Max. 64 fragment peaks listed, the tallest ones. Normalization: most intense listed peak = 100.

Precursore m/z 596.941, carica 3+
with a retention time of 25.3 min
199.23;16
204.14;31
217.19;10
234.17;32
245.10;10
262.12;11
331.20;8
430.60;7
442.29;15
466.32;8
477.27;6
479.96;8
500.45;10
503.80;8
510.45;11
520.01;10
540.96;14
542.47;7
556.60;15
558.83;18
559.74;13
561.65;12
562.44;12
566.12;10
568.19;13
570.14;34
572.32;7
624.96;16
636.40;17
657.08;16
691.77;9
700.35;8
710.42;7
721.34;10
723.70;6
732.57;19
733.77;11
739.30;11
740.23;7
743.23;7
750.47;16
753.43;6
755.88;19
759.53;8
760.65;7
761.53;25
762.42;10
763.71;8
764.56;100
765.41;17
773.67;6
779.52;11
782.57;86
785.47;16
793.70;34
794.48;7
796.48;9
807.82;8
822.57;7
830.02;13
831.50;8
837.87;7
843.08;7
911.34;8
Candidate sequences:
  NFSKLC(+57.02)KDC(+57.02)GIM(+15.99)DGK [firm, 99%]
Modifications: carbamidomethylation on C6, carbamidomethylation on C9 and oxidation on M12
Elemental formula: C73H121N21O25S3
Calculated mass: 1787.8005 Da
Intensity explained: 34%
Bond coverage: 9 of 14
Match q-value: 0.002
Protein: Tubulin polymerization promoting protein family member 2 (TPPP2, A0A8D0QLY7)
Position in protein: 29-43
Observed mass: 1787.801 Da
Order not shown by the fragments: S3-K4, L5-C6, G10-I11, M12-D13, G14-K15
Assignments:
m/z 764.56: y13++
m/z 793.70: b13++
m/z 234.17: a2
m/z 204.14: y2
m/z 636.40: y6
m/z 657.08: y11++
m/z 750.47: b6
m/z 262.12: b2
m/z 245.10: b2-NH3
m/z 796.48: y7
m/z 466.32: y4
m/z 911.34: y8
m/z 331.20: b3-H2O
m/z 837.87: y14++
m/z 572.32: b5-H2O
m/z 477.27: b4

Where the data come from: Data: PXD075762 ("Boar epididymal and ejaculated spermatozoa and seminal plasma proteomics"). The origin of the sample is Sus scrofa domesticus. Conditions of this sample: strain: Pietrain; material: ejaculated spermatozoa; health: mature fertile; fraction: gel band 16; extract: SDS extraction, SDS-PAGE in-gel tryptic digest. Proteolysis was carried out with trypsin. Spectra from LTQ Orbitrap Velos, fragmentation method CID. Expect fragment mass errors of up to 0.5 m/z.